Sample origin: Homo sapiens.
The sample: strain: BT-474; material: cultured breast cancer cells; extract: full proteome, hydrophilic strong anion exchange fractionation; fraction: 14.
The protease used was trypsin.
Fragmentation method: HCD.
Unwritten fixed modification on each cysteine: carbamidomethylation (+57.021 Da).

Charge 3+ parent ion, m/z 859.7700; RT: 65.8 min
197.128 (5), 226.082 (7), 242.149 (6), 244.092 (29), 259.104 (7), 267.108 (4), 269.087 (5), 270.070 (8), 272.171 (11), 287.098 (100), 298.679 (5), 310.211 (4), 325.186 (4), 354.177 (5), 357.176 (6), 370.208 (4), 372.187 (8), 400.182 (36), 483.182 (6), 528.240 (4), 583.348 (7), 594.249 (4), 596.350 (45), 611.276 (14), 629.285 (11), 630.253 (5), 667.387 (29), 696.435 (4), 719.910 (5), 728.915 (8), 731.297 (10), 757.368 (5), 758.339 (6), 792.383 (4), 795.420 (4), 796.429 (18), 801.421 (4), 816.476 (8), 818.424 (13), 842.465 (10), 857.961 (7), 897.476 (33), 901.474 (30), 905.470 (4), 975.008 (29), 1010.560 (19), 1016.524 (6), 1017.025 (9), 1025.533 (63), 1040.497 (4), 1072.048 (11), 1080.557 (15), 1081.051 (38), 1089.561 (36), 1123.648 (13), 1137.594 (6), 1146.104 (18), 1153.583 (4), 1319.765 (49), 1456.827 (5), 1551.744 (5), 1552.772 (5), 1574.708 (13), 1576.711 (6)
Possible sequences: {"[Carbamyl]-DQLQTFSEEHPVLLTEAPLNPR": "99%"}
Modified residues: carbamylation on the N-terminus | Calculated monoisotopic mass: 2576.2871 Da | Share of listed intensity explained: 81% | Cleavages seen: 15 of 21 | From protein: Alpha-centractin (ACTR1A, P61163) | Position in protein: 97-118 | Taxon: Homo sapiens | Measured neutral mass: 2576.288 Da
Annotated peaks:
287.098 b2
1025.533 y18++
1319.765 y12
596.350 y5
1081.051 y19-NH3++
1089.561 y19++
400.182 b3
897.476 y8
901.474 y16++
975.008 y17++
667.387 y6
1010.560 y9
796.429 y7
1146.104 y20++
1080.557 y19-H2O++
611.276 b5-H2O
1123.648 y10
629.285 b5
272.171 y2
1017.025 y18-NH3++
372.187 a3
270.070 b2-NH3
728.915 y13++
857.961 y15++
259.104 a2
242.149 internal QL
1016.524 y18-H2O++
1137.594 y20-NH3++
483.182 internal SEEH
758.339 b6-H2O
298.679 y5++
269.087 b2-H2O
1456.827 y13
197.128 internal PV
719.910 y13-H2O++
325.186 internal PLN
370.208 internal QLQ
528.240 b4
310.211 internal PVL
267.108 internal EH